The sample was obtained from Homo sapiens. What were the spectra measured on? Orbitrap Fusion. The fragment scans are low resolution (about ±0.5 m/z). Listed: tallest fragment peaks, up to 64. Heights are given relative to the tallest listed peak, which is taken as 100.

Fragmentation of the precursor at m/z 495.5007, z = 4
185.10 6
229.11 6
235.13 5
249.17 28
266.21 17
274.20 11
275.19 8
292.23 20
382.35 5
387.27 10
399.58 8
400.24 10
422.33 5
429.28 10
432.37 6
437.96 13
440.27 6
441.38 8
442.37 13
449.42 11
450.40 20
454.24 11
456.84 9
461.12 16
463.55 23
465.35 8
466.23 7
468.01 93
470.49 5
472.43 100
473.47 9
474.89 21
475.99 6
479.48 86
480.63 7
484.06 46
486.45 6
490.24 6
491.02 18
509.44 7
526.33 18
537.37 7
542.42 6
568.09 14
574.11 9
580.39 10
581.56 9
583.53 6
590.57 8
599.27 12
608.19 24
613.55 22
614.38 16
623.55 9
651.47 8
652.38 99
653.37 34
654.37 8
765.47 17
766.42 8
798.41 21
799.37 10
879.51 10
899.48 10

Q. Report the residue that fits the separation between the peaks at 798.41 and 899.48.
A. Gap: 101.07 | Match: threonine (T) | Residue mass: 101.05

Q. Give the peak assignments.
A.
* 249.17 = b2-NH3
* 266.21 = b2
* 274.20 = y2-H2O
* 292.23 = y2
* 422.33 = a4
* 429.28 = y3
* 432.37 = b4-H2O
* 440.27 = b8²⁺
* 450.40 = b4 or y8²⁺
* 491.02 = prec-H2O⁴⁺
* 526.33 = y4
* 537.37 = b5
* 652.38 = b6
* 653.37 = b6+i
* 765.47 = b7 or y14²⁺
* 798.41 = y7
* 799.37 = y7+i
* 879.51 = b8
* 899.48 = y8

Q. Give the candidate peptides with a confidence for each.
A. VR(+10)PSSDLNNSTGQSPHHK(+8) (0.99)

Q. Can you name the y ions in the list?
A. y2, y3, y4, y7 and y8.

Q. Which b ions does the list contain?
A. b2, b5, b6 and b8.